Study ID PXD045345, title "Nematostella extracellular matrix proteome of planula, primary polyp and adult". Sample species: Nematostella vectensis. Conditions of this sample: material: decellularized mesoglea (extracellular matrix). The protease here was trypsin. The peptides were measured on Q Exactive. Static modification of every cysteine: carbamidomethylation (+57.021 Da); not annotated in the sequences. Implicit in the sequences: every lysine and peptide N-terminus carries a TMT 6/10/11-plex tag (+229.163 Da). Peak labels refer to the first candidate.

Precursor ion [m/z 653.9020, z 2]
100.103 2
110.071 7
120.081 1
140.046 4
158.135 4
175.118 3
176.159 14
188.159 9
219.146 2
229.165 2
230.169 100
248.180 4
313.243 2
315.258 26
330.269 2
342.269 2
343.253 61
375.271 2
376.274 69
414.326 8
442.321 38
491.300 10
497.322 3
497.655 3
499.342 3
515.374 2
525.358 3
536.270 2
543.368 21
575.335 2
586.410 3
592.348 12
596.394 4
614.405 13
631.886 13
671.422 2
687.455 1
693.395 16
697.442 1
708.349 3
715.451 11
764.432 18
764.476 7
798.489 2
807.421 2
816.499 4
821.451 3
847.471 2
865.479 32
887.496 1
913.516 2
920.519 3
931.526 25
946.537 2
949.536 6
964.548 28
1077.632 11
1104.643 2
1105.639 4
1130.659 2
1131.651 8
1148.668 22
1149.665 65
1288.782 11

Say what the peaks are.
y1 = 376.274; y2 = 491.300; y3 = 592.348; y4 = 693.395; y5 = 764.432; y6 = 865.479; y7 = 964.548; b1 = 343.253; b2 = 442.321; b3 = 543.368; b4 = 614.405; b5 = 715.451; b6 = 816.499; b7 = 931.526; y6-H2O = 847.471; y7-H2O = 946.537; b3-H2O = 525.358; b4-H2O = 596.394; b5-H2O = 697.442; b6-H2O = 798.489; b7-H2O = 913.516; a1 = 315.258; a2 = 414.326; a3 = 515.374; a4 = 586.410; a5 = 687.455; intact tag = 230.169

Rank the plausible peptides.
LVTATTDK
Certainty: 99%

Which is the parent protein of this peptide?
Cilia- and flagella-associated protein 61 N-terminal domain-containing protein (NEMVEDRAFT_v1g245069, A7SG85), residues 26 to 33.

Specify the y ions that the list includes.
y1, y2, y3, y4, y5, y6 and y7.

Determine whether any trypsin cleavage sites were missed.
Missed cleavages: none.